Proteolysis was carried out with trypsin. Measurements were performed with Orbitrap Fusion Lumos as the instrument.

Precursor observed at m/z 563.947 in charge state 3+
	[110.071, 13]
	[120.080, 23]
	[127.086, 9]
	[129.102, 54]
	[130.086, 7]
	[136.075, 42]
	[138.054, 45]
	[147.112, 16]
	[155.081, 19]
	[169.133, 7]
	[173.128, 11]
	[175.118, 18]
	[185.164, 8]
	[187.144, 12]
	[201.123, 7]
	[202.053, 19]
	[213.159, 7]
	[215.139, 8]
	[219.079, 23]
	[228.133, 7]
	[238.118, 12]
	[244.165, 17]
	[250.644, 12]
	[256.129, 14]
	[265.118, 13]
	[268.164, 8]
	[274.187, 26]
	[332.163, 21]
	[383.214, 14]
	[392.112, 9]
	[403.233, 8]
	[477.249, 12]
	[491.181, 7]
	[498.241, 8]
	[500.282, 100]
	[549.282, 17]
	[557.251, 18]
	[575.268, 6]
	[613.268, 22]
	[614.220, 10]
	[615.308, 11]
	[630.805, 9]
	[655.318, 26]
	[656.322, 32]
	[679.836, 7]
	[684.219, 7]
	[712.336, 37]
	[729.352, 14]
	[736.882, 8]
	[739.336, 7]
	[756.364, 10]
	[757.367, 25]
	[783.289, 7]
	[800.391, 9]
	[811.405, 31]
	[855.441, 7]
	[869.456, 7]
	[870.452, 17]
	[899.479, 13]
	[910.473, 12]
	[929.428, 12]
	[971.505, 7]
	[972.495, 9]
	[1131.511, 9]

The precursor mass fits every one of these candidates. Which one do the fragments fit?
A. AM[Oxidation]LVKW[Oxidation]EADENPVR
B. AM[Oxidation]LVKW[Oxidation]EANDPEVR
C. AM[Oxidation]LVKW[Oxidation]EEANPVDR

Option B. b and y ions that find a matching peak: 9 for A, 13 for B and 7 for C.

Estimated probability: 90%
Ions assigned: 155.081 (b2-CH4SO); 175.118 (y1); 219.079 (b2); 250.644 (y4^2+); 268.164 (b3-CH4SO); 274.187 (y2); 332.163 (b3); 403.233 (y3); 500.282 (y4); 557.251 (y9-H2O^2+); 615.308 (y5); 679.836 (y11^2+); 729.352 (y6); 800.391 (y7); 929.428 (y8); 1131.511 (y9)